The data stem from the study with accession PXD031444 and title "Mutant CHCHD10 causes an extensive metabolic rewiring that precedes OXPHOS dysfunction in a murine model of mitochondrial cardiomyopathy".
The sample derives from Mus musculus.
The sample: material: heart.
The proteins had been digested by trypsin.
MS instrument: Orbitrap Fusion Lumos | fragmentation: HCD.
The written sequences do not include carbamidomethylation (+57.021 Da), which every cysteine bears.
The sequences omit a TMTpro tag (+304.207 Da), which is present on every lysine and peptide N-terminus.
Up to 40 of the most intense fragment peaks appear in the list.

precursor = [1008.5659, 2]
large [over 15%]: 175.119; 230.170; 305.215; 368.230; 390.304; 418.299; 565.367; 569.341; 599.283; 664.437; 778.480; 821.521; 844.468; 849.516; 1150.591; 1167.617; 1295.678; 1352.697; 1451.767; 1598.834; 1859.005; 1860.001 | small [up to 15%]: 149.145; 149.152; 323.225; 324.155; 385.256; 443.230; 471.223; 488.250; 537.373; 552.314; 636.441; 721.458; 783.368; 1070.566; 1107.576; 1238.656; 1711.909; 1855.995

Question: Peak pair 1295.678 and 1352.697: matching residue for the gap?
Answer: Between the peaks lies a gap of 57.019, matching glycine (G), for which the residue mass is 57.021.

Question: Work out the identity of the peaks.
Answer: y1 = 175.119 | y3 = 385.256 | y5 = 569.341 | y7 = 844.468 | y9 = 1070.566 | y10 = 1167.617 | y11 = 1238.656 | y12 = 1295.678 | y13 = 1352.697 | y14 = 1451.767 | y15 = 1598.834 | b1 = 418.299 | b2 = 565.367 | b3 = 664.437 | b4 = 721.458 | b5 = 778.480 | b6 = 849.516 | y3-NH3 = 368.230 | y5-NH3 = 552.314 | y10-NH3 = 1150.591 | b14-NH3 = 1711.909 | a1 = 390.304 | a2 = 537.373 | a3 = 636.441 | a6 = 821.521 | int. PPE = 324.155 | int. PPEF = 471.223 | int. PPEFQ = 599.283 | whole tag = 305.215

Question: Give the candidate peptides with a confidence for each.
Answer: LFVGGAPPEFQPSPLR
Reliability: very strong

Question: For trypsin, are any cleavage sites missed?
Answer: There are none.

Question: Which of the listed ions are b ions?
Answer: b1, b2, b3, b4, b5 and b6.